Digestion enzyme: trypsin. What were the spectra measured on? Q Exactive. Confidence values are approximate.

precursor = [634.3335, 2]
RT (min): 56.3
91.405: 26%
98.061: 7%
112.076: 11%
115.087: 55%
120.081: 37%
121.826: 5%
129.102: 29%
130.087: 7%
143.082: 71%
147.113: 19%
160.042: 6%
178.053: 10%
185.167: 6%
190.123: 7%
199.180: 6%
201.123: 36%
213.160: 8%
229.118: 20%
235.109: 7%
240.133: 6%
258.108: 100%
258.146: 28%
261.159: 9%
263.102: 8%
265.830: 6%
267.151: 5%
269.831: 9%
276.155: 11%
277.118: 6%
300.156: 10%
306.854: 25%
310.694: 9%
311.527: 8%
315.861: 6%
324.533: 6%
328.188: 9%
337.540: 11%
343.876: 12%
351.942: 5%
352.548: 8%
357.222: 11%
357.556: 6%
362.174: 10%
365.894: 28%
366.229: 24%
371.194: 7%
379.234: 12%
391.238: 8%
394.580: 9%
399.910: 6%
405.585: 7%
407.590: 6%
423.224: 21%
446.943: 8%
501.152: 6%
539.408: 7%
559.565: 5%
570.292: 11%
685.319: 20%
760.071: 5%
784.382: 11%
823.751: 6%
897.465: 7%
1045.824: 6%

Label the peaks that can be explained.
147.113: y1, 276.155: y2, 423.224: y3, 570.292: y4, 685.319: y5, 784.382: y6, 897.465: y7, 143.082: b2, 258.108: b3, 371.194: b4, 129.102: y1-H2O, 130.087: y1-NH3, 258.146: y2-H2O, 115.087: a2, 185.167: internal LV-CO, 201.123: internal DL-CO, 213.160: internal LV, 229.118: internal DL, 235.109: internal DF-CO, 263.102: internal DF, 277.118: internal FE, 300.156: internal ADL, 328.188: internal LVD, 362.174: internal VDF, 120.081: Imm-F

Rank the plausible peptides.
1. AADLLVDFFEK (confidence 0.99)

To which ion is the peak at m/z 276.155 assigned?
m/z 276.155 is labelled y2, which refers to the last 2 residues (EK), charge 1+.

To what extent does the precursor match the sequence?
m/z (calc) = 634.3321; error = +2.2 ppm.